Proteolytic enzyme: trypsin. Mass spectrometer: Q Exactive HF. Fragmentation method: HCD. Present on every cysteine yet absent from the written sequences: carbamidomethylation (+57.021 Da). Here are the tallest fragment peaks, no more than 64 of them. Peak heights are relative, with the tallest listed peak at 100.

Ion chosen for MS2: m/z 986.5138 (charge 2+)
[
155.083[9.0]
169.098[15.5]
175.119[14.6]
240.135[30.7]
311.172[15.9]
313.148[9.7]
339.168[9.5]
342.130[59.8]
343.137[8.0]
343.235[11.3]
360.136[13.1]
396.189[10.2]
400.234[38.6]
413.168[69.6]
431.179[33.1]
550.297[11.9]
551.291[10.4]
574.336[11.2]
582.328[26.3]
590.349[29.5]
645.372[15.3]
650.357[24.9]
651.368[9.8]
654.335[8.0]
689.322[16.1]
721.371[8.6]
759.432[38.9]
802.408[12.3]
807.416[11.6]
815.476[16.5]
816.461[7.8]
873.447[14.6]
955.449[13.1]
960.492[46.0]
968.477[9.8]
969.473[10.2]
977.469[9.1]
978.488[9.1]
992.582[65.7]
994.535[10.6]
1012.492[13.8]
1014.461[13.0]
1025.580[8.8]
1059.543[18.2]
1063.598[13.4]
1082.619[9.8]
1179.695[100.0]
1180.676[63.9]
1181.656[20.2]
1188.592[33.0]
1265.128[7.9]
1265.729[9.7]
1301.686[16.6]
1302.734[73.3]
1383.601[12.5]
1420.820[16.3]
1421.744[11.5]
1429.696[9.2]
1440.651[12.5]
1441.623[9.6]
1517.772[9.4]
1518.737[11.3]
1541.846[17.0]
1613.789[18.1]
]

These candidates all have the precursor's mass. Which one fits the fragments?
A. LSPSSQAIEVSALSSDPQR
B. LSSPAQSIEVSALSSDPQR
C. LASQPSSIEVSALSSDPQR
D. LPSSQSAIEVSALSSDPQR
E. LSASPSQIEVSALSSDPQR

Chosen: E (LSASPSQIEVSALSSDPQR). In terms of matched b and y ions, the counts are 9 for A, 9 for B, 9 for C, 9 for D and 11 for E.

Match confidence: 99%
Ion assignments:
175.12 → y1
400.23 → y3
689.32 → y6
802.41 → y7
873.45 → y8
960.49 → y9
1059.54 → y10
1188.59 → y11
1301.69 → y12
1613.79 → y15
807.42 → y15^2+
994.54 → b10-H2O